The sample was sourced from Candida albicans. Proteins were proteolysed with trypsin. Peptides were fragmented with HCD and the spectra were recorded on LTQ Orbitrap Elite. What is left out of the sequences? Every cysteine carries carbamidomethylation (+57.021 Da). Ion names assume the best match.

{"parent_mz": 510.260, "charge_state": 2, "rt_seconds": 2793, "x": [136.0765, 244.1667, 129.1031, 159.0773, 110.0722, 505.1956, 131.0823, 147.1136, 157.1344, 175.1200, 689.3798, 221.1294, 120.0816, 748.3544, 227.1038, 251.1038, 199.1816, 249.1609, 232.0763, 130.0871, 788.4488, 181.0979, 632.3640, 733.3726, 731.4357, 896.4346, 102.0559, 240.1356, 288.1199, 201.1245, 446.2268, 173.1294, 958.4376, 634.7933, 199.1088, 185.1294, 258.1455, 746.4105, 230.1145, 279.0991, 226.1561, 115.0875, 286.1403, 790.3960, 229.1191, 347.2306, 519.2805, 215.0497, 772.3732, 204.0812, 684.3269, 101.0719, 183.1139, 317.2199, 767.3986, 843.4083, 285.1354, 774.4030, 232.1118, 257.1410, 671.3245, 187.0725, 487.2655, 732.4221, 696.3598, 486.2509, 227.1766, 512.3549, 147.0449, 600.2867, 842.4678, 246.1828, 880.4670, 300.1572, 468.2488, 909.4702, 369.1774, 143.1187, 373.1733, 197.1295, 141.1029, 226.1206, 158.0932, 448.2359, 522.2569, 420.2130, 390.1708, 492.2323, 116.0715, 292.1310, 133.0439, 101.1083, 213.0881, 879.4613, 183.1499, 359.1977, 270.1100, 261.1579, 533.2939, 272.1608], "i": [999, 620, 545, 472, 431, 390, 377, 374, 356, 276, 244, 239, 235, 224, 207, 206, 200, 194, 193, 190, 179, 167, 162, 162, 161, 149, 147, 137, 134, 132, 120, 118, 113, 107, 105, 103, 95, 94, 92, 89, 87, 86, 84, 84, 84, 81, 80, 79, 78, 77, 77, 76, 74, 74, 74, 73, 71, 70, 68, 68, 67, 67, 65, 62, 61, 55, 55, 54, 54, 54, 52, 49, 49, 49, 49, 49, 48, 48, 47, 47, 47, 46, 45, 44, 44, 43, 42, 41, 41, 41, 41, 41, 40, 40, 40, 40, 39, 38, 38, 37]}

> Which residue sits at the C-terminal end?
K, that is, lysine.

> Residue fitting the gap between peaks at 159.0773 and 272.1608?
Between the peaks lies a gap of 113.0835, matching leucine or isoleucine (L/I), for which the residue mass is 113.0841.

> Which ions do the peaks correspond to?
y1 +K 147.1136
y2 +P 244.1667
y3 +D 359.1977
y4 +Y 522.2569
y6 +PE 748.3544
b2 +SA 159.0773
b3 +L 272.1608
y1-18 129.1031
y1-17 130.0871
y2-18 226.1561
a2 131.0823
internal PEY 390.1708
internal PEYD 505.1956
Imm-K 101.1083
Imm-E 102.0559
Imm-Y 136.0765

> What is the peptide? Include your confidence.
SALPEYDPK
Confidence: 99%

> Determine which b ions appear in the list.
b2 and b3.